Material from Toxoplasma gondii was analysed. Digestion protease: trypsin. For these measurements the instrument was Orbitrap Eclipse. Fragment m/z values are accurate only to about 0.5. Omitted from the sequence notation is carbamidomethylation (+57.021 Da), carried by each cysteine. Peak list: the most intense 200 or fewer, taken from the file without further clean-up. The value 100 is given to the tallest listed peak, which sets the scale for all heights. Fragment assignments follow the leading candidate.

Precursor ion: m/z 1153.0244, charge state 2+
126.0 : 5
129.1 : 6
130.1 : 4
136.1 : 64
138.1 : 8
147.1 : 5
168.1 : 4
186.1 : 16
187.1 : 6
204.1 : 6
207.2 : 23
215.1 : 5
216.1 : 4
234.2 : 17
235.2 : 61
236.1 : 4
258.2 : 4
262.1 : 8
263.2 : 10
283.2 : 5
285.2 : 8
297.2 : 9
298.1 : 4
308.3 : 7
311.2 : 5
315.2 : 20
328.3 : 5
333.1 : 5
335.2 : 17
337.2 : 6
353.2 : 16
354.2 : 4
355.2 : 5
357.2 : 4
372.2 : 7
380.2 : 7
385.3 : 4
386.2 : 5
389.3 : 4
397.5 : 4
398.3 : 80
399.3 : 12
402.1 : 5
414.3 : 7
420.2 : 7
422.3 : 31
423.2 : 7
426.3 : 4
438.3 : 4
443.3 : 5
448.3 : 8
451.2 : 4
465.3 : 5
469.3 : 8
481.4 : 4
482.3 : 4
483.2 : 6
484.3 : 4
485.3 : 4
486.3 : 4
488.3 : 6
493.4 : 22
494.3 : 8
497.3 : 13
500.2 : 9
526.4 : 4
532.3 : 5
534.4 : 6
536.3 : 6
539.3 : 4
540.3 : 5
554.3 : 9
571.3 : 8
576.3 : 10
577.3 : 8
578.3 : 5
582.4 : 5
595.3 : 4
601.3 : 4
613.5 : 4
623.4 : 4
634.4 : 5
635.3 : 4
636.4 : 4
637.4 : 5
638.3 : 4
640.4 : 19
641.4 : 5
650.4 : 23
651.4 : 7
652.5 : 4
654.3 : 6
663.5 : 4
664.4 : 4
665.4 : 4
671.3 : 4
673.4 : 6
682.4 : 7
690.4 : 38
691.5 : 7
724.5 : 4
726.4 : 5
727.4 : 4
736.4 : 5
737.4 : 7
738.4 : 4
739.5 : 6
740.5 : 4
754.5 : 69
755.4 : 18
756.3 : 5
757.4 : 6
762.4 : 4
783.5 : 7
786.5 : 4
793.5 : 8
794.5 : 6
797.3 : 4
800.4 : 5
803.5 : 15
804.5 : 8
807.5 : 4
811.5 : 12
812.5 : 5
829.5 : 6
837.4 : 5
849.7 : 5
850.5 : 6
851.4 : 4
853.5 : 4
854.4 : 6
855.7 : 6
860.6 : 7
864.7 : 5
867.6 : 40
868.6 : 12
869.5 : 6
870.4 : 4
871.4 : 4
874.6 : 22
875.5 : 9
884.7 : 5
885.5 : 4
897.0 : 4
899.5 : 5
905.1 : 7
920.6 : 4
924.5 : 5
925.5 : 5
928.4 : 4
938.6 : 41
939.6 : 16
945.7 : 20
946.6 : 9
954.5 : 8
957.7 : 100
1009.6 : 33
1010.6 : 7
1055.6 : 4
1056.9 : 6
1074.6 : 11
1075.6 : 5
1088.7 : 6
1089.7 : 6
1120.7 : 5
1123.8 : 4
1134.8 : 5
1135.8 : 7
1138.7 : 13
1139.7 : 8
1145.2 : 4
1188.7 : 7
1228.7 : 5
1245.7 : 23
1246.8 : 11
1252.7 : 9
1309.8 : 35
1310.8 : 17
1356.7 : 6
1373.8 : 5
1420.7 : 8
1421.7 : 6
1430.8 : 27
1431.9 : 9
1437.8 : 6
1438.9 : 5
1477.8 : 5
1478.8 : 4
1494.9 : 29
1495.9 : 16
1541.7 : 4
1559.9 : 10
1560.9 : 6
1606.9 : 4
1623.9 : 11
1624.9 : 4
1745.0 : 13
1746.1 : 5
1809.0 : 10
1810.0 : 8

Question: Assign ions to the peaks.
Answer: 129.1 [y1-H2O+], 136.1 [immonium Y], 147.1 [y1+], 207.2 [a2+], 234.2 [y2+], 235.2 [b2+], 335.2 [y3+], 380.2 [b3-H2O+], 398.3 [b3+], 399.3 [b3+ iso1], 422.3 [y4+], 423.2 [y4+ iso1], 493.4 [y5+], 494.3 [y5+ iso1], 497.3 [b4+], 526.4 [a5+], 536.3 [b5-H2O+], 554.3 [b5+], 623.4 [y6-NH3+], 640.4 [y6+], 641.4 [y6+ iso1], 664.4 [b6-H2O+], 665.4 [b6-NH3+], 682.4 [b6+], 736.4 [y7-H2O+], 737.4 [y7-NH3+], 738.4 [y7-NH3+ iso1], 754.5 [y7+], 755.4 [y7+ iso1], 783.5 [a7+], 793.5 [b7-H2O+], 803.5 [y16-H2O++], 811.5 [b7+], 867.6 [y8+], 938.6 [y9+], 939.6 [y9+ iso1], 945.7 [y19-H2O++], 1009.6 [y10+], 1010.6 [y10+ iso1], 1120.7 [y11-H2O+], 1138.7 [y11+], 1139.7 [y11+ iso1], 1252.7 [y12+], 1309.8 [y13+], 1310.8 [y13+ iso1], 1437.8 [y14+], 1438.9 [y14+ iso1], 1477.8 [y15-NH3+], 1478.8 [y15-NH3+ iso1], 1494.9 [y15+], 1495.9 [y15+ iso1], 1623.9 [y16+], 1624.9 [y16+ iso1], 1809.0 [y18+], 1810.0 [y18+ iso1]

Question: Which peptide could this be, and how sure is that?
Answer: SFYVGQEGQGNEAAINM[+15.9949]ASTSK (prob. 99%)